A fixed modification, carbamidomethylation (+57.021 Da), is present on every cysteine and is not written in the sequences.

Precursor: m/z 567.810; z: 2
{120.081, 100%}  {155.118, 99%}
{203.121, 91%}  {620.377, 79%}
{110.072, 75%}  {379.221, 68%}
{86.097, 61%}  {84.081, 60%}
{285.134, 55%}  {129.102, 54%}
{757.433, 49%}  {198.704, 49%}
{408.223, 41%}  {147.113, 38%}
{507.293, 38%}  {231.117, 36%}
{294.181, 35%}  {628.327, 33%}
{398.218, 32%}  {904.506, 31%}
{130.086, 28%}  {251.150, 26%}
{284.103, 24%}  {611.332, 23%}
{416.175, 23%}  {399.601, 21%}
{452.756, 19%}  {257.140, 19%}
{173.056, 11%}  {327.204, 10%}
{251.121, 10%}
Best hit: VMFHLVNFK
Confidence: confident
Intensity explained: 82%; Bond coverage: 7 of 8; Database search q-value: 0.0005; Measured neutral mass: 1133.605 Da; Stretches of unproven order: V1-M2
Fragment matches:
y(1) +K	147.113
y(2) +F	294.181
y(3) +N	408.223
y(4) +V	507.293
y(5) +L	620.377
y(6) +H	757.433
y(6)^2+	379.221
y(7) +F	904.506
y(7)^2+	452.756
b(2) +VM	231.117
b(5) +FHL	628.327
y(1)-H2O	129.102
y(1)-NH3	130.086
a(2)	203.121
internal HL	251.150
internal FH-CO	257.140
internal FH	285.134
internal LVN	327.204
internal FHL	398.218
internal MFH	416.175
immonium K-NH3	84.081
immonium L/I	86.097
immonium H	110.072
immonium F	120.081

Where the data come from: Taxonomy: Rattus norvegicus. Sample conditions: method: nanoLC-MS/MS, data-dependent acquisition, label-free. Enzyme used for proteolysis: trypsin.